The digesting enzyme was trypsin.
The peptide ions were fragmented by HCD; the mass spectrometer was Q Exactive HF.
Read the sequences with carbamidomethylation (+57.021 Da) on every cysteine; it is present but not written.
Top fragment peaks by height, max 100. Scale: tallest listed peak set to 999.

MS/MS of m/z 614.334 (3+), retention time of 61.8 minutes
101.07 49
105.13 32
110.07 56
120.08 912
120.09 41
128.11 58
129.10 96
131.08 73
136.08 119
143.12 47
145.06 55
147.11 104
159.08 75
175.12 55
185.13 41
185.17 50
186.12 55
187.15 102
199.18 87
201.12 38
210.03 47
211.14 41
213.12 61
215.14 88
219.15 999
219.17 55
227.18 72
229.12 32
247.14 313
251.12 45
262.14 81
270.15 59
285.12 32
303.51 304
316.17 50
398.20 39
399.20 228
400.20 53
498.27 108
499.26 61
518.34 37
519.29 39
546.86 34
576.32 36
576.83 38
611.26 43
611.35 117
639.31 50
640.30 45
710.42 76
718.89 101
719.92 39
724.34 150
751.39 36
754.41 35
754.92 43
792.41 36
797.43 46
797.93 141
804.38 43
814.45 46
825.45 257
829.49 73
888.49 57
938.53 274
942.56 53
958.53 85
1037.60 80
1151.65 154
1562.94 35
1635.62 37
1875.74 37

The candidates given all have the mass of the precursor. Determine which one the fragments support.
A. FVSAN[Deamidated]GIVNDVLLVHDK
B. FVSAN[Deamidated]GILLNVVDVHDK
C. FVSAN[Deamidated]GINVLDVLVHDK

Result: C, FVSAN[Deamidated]GINVLDVLVHDK.

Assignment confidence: 0.95
Interpreted peaks: [(110.07, "immonium H"), (120.08, "immonium F"), (129.10, "y1-H2O"), (131.08, "internal SA-CO"), (147.11, "y1"), (159.08, "internal SA"), (201.12, "internal LD-CO"), (219.15, "a2"), (229.12, "internal LD"), (247.14, "b2"), (262.14, "y2"), (316.17, "b3-H2O"), (399.20, "y3"), (498.27, "y4"), (576.32, "y10++"), (576.83, "y10++ M+1"), (611.35, "y5"), (710.42, "y6"), (718.89, "y13++"), (754.41, "y14++"), (754.92, "y14++ M+1"), (797.93, "y15++"), (825.45, "y7"), (938.53, "y8"), (1037.60, "y9"), (1151.65, "y10")]